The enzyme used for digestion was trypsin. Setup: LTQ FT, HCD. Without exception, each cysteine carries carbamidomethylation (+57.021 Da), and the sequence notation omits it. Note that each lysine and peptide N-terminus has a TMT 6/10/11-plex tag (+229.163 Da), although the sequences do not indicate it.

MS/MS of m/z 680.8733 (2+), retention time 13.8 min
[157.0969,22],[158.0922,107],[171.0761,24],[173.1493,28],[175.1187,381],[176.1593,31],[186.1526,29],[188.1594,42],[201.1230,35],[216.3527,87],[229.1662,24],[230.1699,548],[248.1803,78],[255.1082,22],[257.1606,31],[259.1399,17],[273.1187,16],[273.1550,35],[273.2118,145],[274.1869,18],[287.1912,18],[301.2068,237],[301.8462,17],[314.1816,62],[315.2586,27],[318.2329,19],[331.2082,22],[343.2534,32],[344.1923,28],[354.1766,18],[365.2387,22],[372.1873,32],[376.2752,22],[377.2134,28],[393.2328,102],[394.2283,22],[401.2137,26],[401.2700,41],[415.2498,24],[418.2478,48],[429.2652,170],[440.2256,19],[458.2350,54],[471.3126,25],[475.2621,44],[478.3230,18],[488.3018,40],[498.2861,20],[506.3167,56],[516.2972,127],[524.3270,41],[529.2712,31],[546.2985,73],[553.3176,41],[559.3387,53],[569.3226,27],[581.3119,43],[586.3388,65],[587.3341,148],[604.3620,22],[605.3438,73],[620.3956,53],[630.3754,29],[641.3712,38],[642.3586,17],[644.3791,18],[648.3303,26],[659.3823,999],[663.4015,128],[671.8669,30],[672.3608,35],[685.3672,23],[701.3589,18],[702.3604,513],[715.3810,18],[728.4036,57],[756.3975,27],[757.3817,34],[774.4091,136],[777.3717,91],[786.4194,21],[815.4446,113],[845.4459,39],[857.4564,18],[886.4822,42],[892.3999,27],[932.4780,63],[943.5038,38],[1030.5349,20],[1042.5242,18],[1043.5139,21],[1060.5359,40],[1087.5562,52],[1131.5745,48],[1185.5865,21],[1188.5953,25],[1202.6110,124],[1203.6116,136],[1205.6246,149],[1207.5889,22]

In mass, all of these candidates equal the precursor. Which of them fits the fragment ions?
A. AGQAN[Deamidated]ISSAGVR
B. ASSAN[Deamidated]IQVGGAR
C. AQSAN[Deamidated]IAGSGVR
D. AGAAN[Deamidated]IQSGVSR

C

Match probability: 99%
What each peak is: {"157.10": "int GV", "158.09": "y1-NH3", "175.12": "y1", "230.17": "whole tag", "257.16": "y2-NH3", "273.12": "int AGSG", "273.21": "a1", "274.19": "y2", "301.21": "b1", "314.18": "y3-NH3", "331.21": "y3", "401.21": "y4-NH3", "401.27": "a2", "429.27": "b2", "458.24": "y5-NH3", "475.26": "y5", "488.30": "a3", "498.29": "b3-H2O", "516.30": "b3", "529.27": "y6-NH3", "546.30": "y6", "559.34": "a4", "569.32": "b4-H2O", "587.33": "b4", "641.37": "y7-H2O", "642.36": "y7-NH3", "659.38": "y7", "671.87": "precursor-H2O++", "672.36": "precursor-NH3++", "702.36": "b5", "756.40": "y8-H2O", "757.38": "y8-NH3", "774.41": "y8", "815.44": "b6", "845.45": "y9", "886.48": "b7", "932.48": "y10", "943.50": "b8", "1030.53": "b9", "1042.52": "y11-H2O", "1043.51": "y11-NH3", "1060.54": "y11", "1087.56": "b10"}